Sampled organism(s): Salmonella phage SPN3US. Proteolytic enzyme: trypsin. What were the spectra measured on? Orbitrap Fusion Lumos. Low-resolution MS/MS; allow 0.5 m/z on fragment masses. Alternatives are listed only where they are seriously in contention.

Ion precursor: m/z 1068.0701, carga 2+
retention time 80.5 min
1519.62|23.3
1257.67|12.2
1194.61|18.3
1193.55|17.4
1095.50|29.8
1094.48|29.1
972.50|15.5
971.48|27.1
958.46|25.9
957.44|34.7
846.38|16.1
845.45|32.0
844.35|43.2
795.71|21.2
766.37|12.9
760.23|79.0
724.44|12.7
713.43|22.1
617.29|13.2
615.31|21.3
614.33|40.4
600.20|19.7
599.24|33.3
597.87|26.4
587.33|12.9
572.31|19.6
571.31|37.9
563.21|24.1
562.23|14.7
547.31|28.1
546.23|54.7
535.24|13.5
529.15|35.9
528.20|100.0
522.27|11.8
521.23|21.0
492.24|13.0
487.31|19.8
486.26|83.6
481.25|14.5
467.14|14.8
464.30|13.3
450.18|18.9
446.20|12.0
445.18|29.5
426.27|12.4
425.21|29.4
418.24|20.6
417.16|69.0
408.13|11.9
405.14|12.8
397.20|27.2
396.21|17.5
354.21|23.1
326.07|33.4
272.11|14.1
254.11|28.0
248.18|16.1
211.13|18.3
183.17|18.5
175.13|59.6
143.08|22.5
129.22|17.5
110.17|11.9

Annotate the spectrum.
175.13 y1 +R, 486.26 y4 +PVD, 614.33 y5 +K, 713.43 y6 +V, 844.35 y7 +M, 957.44 y8 +L, 1094.48 y9 +H, 1193.55 y10 +V, 760.23 y13^2+ +PID, 795.71 y14^2+ +A, 445.18 b4, 546.23 b5 +T, 617.29 b6 +A, 272.11 y2-18, 528.20 b5-18, 599.24 b6-18, 417.16 a4, 110.17 imm H, 446.20 b4 iso1, 487.31 y4 iso1, 529.15 b5-18 iso1, 615.31 y5 iso1, 958.46 y8 iso1

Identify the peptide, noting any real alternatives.
(pyro)-QYGITAPIDVHLMVKPVDR (confidence 0.99)

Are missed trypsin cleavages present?
There are none.

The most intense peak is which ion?
m/z 528.20 is identified as b5-18, representing the first 5 residues (QYGIT), charge 1+ after loss of water.

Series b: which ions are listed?
b4, b5 and b6.